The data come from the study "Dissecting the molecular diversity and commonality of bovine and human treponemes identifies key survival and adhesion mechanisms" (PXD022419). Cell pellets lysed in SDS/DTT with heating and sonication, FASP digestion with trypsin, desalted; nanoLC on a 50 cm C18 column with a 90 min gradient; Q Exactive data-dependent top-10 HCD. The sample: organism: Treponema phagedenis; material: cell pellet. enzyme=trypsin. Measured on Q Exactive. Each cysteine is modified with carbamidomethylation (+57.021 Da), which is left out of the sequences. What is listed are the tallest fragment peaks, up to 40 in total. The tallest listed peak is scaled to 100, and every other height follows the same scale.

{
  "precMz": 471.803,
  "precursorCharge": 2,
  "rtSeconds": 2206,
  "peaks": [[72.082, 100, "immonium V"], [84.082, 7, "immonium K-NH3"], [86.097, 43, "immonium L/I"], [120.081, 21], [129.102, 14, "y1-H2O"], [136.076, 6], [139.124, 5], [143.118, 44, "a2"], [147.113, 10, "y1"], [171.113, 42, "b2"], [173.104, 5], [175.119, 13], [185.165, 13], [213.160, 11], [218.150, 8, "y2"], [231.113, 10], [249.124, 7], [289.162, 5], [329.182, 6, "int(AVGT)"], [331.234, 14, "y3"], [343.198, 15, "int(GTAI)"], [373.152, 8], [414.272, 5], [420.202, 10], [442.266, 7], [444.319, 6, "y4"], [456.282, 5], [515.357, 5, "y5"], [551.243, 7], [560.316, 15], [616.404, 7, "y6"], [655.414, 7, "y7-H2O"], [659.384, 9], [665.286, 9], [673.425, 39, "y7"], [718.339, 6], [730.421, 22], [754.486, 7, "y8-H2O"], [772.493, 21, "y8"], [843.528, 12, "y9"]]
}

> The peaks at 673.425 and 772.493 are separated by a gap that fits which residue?
The gap equals 99.068 and corresponds to valine (V), which has a residue mass of 99.068.

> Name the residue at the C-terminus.
The residue is lysine (K).

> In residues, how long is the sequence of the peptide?
It has 10 residues.

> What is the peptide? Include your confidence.
  VAVGTAIIAK (confidence 99%)

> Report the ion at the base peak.
That peak, m/z 72.082, is immonium V: the immonium ion of valine.

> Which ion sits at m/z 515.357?
m/z 515.357 corresponds to y5, i.e. the last 5 residues (AIIAK), charge 1+.